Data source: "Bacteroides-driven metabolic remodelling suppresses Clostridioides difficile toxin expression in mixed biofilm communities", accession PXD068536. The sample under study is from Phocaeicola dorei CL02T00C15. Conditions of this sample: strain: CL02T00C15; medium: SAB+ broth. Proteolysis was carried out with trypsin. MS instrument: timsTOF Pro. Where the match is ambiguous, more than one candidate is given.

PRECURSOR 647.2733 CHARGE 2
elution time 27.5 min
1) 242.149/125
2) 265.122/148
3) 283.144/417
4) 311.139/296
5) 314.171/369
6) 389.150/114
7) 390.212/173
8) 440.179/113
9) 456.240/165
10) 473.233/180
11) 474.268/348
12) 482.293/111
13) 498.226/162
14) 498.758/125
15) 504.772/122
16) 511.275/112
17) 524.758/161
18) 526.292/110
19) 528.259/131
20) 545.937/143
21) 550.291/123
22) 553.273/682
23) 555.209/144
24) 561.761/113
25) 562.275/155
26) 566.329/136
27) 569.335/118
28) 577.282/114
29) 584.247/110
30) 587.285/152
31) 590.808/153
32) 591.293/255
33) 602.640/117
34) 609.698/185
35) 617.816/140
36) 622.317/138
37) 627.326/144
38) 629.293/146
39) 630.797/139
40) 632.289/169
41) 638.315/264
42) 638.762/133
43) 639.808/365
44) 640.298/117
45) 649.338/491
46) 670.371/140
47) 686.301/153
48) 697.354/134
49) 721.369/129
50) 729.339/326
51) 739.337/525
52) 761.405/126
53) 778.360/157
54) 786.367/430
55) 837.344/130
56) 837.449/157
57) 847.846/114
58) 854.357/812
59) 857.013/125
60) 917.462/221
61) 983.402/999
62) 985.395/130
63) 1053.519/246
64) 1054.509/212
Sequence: EQADSGDESVEK
Probability correct: 0.60
Competing matches: none of these (prob. 0.40)
Matched peaks:
- 311.139: b3-H2O
- 591.293: y5
- 638.762: prec-NH3²⁺